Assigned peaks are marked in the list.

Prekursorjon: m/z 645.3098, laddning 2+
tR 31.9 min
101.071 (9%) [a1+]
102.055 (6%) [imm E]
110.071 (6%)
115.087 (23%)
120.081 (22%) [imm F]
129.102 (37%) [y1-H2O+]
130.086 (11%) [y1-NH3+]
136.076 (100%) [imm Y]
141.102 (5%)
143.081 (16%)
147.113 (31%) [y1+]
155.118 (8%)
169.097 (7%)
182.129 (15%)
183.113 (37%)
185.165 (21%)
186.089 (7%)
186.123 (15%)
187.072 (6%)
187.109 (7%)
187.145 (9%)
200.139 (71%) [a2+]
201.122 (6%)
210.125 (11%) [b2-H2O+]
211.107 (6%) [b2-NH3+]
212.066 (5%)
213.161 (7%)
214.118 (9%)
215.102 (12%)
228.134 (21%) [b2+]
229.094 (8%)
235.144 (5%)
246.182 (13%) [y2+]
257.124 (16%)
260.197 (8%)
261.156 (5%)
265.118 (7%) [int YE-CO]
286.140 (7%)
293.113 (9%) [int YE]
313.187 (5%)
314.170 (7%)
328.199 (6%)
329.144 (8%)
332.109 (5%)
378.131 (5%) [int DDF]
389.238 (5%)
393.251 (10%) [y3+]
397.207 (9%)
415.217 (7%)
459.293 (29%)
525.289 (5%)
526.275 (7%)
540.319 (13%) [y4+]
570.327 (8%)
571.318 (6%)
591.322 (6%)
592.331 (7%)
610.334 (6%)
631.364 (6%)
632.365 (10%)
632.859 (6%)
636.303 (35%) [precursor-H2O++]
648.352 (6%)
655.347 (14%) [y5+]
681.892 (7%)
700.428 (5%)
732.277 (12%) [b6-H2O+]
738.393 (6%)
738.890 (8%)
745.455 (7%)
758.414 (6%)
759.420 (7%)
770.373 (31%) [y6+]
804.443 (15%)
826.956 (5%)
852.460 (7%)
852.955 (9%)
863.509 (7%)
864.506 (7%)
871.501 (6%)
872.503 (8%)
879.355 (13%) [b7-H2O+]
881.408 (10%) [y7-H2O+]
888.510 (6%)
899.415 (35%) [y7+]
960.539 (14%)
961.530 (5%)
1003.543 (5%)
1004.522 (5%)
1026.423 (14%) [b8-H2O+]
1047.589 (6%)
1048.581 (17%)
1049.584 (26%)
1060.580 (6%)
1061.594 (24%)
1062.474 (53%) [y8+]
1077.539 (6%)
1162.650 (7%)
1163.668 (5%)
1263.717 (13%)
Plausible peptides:
1. QVYEDDFFVK 0.99
PTMs: none
Formula: C61H84N12O19
Calculated monoisotopic mass: 1288.5976 Da
Precursor error: +5.8 ppm
Backbone bonds with an ion: 8 of 9
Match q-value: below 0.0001
Protein: Uncharacterized protein (Celly_0607, F0RAP9)
Observed mass: 1288.605 Da

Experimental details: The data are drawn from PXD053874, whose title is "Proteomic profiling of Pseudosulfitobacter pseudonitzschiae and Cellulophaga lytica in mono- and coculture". The study covers Cellulophaga lytica and Pseudosulfitobacter pseudonitzschiae. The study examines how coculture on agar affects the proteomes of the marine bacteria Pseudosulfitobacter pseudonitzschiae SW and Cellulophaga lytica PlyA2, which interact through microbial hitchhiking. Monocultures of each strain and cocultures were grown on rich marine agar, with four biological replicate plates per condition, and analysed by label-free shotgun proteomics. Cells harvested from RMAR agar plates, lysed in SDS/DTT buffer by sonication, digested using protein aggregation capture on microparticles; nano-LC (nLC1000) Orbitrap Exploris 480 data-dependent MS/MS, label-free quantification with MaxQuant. The peptides come from proteins digested with trypsin. MS instrument: Orbitrap Exploris 480 | fragmentation: HCD.